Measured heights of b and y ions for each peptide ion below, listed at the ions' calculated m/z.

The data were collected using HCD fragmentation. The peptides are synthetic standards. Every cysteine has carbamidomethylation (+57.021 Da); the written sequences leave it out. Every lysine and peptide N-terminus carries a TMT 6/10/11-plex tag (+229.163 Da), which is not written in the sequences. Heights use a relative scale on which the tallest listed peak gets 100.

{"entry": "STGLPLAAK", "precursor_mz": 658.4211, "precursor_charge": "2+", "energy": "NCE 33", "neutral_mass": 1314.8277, "mz_array": [317.20, 364.75, 376.28, 418.25, 447.31, 475.27, 518.35, 588.36, 631.43, 685.41, 728.49, 798.49, 841.57, 869.53, 898.59, 940.57, 999.64], "intensity_array": [15.0, 3.0, 20.0, 9.0, 18.0, 29.0, 18.0, 75.0, 4.0, 3.0, 100.0, 13.0, 6.0, 14.0, 10.0, 10.0, 11.0], "ann": ["b1", "y5++", "y1", "b2", "y2", "b3", "y3", "b4", "y4", "b5", "y5", "b6", "y6", "b7", "y7", "b8", "y8"]}

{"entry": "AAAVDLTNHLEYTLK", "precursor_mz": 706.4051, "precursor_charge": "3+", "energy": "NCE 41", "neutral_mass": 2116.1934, "mz_array": [301.21, 372.24, 376.28, 443.28, 489.36, 542.35, 561.81, 566.83, 590.41, 618.35, 657.38, 682.87, 753.47, 770.46, 788.43, 871.51, 873.49, 882.51, 985.55, 995.60], "intensity_array": [14.0, 17.0, 51.0, 35.0, 23.0, 27.0, 10.0, 1.0, 26.0, 2.0, 100.0, 4.0, 26.0, 26.0, 1.0, 21.0, 2.0, 32.0, 37.0, 14.0], "ann": ["b1", "b2", "y1", "b3", "y2", "b4", "b9++", "y7++", "y3", "b10++", "b5", "b11++", "y4", "b6", "y11++", "b7", "y13++", "y5", "b8", "y6"]}

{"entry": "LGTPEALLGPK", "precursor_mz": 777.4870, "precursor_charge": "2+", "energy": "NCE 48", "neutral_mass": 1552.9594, "mz_array": [343.25, 376.28, 400.28, 414.28, 473.33, 501.32, 530.35, 643.43, 727.42, 756.52, 798.46, 827.56, 911.54, 1024.62, 1053.65], "intensity_array": [46.0, 33.0, 67.0, 2.0, 100.0, 52.0, 57.0, 19.0, 42.0, 6.0, 32.0, 2.0, 11.0, 2.0, 3.0], "ann": ["b1", "y1", "b2", "y6++", "y2", "b3", "y3", "y4", "b5", "y5", "b6", "y6", "b7", "b8", "y8"]}

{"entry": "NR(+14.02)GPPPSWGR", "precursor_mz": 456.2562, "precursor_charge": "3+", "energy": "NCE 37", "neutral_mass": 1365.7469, "mz_array": [175.12, 232.14, 257.67, 286.18, 301.66, 334.71, 344.21, 350.18, 383.23, 398.71, 418.22, 431.76, 475.27, 505.25, 512.28, 568.31, 571.35, 596.82, 602.30, 699.36, 796.41, 853.43, 949.54], "intensity_array": [80.0, 9.0, 34.0, 36.0, 3.0, 29.0, 17.0, 23.0, 23.0, 9.0, 42.0, 11.0, 48.0, 33.0, 12.0, 13.0, 4.0, 25.0, 100.0, 80.0, 30.0, 19.0, 6.0], "ann": ["y1", "y2", "b2++", "b3++", "y5++", "b4++", "b1", "y6++", "b5++", "y7++", "y3", "b6++", "b7++", "y4", "y9++", "b8++", "b3", "b9++", "y5", "y6", "y7", "y8", "b7"]}

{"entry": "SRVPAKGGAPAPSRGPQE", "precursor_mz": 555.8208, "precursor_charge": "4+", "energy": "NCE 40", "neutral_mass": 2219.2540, "mz_array": [148.06, 237.16, 276.12, 286.69, 317.20, 335.22, 366.58, 370.73, 373.17, 385.59, 385.69, 404.59, 421.21, 428.27, 430.19, 460.62, 469.74, 473.30, 484.30, 516.65, 545.66, 572.37, 577.87, 586.29, 597.70, 606.38, 616.70, 641.90, 649.05, 673.33, 690.43, 691.74, 725.95, 740.46, 740.91, 770.38, 824.95, 841.42, 874.49, 938.47, 1009.51, 1066.53, 1123.55], "intensity_array": [14.0, 51.0, 2.0, 4.0, 2.0, 1.0, 2.0, 2.0, 10.0, 3.0, 38.0, 22.0, 1.0, 57.0, 7.0, 77.0, 9.0, 6.0, 96.0, 4.0, 15.0, 2.0, 4.0, 3.0, 7.0, 23.0, 3.0, 51.0, 3.0, 20.0, 9.0, 5.0, 23.0, 2.0, 2.0, 100.0, 12.0, 18.0, 3.0, 23.0, 1.0, 2.0, 2.0], "ann": ["y1", "b2++", "y2", "b3++", "b1", "b4++", "b6+++", "b5++", "y3", "b7+++", "y7++", "b8+++", "y8++", "b9+++", "y4", "b10+++", "y9++", "b2", "b11+++", "b12+++", "b13+++", "b3", "b7++", "y5", "b14+++", "b8++", "b15+++", "b9++", "b16+++", "y6", "b10++", "b17+++", "b11++", "b5", "y13++", "y7", "y15++", "y8", "y16++", "y9", "y10", "y11", "y12"]}

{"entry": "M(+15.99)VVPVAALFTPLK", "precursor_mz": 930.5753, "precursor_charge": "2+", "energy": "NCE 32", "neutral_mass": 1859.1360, "mz_array": [376.28, 377.21, 476.27, 489.36, 575.34, 586.41, 672.40, 687.46, 771.46, 834.53, 842.50, 913.54, 947.61, 1018.65, 1026.62, 1089.69, 1173.69, 1188.76, 1274.74, 1285.81, 1384.88, 1483.94, 1484.87], "intensity_array": [28.0, 18.0, 31.0, 1.0, 93.0, 85.0, 1.0, 28.0, 11.0, 22.0, 9.0, 11.0, 14.0, 15.0, 8.0, 17.0, 7.0, 4.0, 12.0, 100.0, 13.0, 7.0, 5.0], "ann": ["y1", "b1", "b2", "y2", "b3", "y3", "b4", "y4", "b5", "y5", "b6", "b7", "y6", "y7", "b8", "y8", "b9", "y9", "b10", "y10", "y11", "y12", "b12"]}